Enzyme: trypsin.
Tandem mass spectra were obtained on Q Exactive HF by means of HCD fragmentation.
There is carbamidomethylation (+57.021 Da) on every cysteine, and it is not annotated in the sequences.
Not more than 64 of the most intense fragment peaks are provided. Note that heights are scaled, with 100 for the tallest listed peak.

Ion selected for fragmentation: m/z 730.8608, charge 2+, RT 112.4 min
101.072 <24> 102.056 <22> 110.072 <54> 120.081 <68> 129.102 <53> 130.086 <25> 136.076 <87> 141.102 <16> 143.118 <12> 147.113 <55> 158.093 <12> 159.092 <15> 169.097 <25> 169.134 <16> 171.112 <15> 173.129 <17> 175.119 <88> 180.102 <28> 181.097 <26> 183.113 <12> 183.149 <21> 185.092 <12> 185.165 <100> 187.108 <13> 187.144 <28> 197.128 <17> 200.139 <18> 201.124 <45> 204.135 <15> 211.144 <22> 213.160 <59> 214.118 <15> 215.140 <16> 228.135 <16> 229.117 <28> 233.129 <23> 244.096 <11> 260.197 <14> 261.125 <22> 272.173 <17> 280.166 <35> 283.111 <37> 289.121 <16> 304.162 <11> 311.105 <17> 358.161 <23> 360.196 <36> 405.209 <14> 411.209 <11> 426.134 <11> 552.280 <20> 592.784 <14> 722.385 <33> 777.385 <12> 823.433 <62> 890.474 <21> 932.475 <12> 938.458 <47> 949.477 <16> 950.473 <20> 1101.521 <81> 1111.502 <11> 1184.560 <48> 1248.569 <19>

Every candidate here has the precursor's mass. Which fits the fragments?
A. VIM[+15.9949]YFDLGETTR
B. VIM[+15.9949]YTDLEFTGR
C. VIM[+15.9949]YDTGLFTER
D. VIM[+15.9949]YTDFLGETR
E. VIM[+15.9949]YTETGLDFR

The answer is VIM[+15.9949]YDTGLFTER, option C. b and y ions matched in the spectrum: 6 for A, 7 for B, 11 for C, 8 for D and 6 for E.

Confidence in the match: near certain, 99%
Identified fragments: {"102.056": "Imm-E", "120.081": "Imm-F", "136.076": "Imm-Y", "143.118": "internal GL-CO", "158.093": "y1-NH3", "171.112": "internal GL", "175.119": "y1", "185.165": "a2", "213.160": "b2", "261.125": "internal IM[+15.9949]", "283.111": "internal M[+15.9949]Y-CO", "304.162": "y2", "311.105": "internal M[+15.9949]Y", "360.196": "b3", "405.209": "y3", "426.134": "internal M[+15.9949]YD", "552.280": "y4", "722.385": "y6", "823.433": "y7", "938.458": "y8", "1101.521": "y9", "1184.560": "y10-CH4SO", "1248.569": "y10"}